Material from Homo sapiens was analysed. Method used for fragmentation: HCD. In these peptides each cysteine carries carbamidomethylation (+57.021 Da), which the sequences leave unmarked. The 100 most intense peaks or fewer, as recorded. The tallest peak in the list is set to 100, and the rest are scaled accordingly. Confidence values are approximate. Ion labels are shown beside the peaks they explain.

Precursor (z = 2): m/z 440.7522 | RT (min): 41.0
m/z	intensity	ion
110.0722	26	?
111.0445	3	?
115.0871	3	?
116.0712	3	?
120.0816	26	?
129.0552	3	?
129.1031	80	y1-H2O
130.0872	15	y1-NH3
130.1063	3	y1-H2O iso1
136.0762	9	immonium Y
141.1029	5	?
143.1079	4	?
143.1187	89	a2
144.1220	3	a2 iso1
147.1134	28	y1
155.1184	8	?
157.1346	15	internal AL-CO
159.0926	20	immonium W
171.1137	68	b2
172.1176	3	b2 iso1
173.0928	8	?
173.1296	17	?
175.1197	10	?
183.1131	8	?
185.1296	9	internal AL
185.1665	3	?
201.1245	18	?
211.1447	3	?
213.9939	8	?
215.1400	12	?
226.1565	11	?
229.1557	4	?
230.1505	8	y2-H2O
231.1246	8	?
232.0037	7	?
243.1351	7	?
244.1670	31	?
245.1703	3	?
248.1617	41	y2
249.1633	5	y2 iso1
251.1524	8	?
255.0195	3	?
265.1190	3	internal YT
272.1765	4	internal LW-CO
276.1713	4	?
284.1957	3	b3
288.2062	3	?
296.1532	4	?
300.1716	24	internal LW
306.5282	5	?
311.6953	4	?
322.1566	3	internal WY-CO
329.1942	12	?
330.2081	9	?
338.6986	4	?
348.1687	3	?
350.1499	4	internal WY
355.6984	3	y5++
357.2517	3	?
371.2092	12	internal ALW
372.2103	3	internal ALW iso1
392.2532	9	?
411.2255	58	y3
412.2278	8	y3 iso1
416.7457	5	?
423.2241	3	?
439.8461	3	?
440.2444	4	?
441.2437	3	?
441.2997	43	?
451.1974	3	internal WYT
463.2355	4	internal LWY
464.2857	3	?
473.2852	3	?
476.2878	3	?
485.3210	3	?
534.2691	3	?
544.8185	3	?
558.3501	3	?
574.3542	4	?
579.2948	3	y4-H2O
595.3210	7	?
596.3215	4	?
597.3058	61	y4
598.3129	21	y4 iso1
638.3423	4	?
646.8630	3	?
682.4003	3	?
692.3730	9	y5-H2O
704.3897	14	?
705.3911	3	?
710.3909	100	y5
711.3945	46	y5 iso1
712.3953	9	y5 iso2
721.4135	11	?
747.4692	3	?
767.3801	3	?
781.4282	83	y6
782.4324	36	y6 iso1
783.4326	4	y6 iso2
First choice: VALWYTK, 99%
PTMs: none
Elemental formula: C44H65N9O10
Calculated monoisotopic mass: 879.4854 Da
Explained intensity: 67%
Backbone bonds with an ion: 6 of 6
Source protein: BRO1 domain-containing protein BROX (BROX, Q5VW32)
Residues: 118-124
Species: Homo sapiens
Measured neutral mass: 879.490 Da
Residues whose order the peaks leave open: none